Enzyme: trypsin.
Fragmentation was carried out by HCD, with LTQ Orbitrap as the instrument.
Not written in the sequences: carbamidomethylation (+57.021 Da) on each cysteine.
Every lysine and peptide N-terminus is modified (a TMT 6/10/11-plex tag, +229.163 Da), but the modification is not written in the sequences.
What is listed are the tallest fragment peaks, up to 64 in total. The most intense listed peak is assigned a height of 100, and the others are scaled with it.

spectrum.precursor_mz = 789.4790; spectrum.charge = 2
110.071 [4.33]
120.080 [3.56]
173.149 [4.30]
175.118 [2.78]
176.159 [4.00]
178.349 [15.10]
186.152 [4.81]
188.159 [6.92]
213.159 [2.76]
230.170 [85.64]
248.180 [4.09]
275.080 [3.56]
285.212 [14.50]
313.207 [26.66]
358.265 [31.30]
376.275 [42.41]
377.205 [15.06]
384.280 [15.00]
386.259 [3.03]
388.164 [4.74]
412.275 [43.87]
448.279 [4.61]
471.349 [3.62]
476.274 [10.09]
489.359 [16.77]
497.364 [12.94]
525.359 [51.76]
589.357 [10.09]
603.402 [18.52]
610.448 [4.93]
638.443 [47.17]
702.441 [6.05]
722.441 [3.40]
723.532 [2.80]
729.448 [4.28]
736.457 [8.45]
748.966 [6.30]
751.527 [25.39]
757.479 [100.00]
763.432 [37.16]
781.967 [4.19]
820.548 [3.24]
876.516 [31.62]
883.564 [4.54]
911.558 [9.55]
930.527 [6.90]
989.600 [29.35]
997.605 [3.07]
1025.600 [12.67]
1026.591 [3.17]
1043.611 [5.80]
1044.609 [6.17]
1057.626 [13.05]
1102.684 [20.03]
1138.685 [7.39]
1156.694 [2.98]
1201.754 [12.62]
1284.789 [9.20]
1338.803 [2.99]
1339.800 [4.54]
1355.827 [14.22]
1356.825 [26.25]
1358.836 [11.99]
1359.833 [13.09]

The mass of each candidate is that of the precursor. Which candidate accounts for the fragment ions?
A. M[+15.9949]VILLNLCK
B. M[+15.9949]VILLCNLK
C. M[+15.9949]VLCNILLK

B (M[+15.9949]VILLCNLK). Counting the matched b and y ions gives 10 for A, 12 for B and 9 for C.

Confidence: 99%
Fragment matches: 376.275 [y1], 489.359 [y2], 603.402 [y3], 763.432 [y4], 876.516 [y5], 989.600 [y6], 1102.684 [y7], 1201.754 [y8], 377.205 [b1], 476.274 [b2], 589.357 [b3], 702.441 [b4], 358.265 [y1-H2O], 471.349 [y2-H2O], 412.275 [b2-CH4SO], 525.359 [b3-CH4SO], 638.443 [b4-CH4SO], 751.527 [b5-CH4SO], 911.558 [b6-CH4SO], 1025.600 [b7-CH4SO], 1138.685 [b8-CH4SO], 448.279 [a2], 757.479 [precursor-CH4SO(2+)], 388.164 [internal LCN], 230.170 [cleaved tag]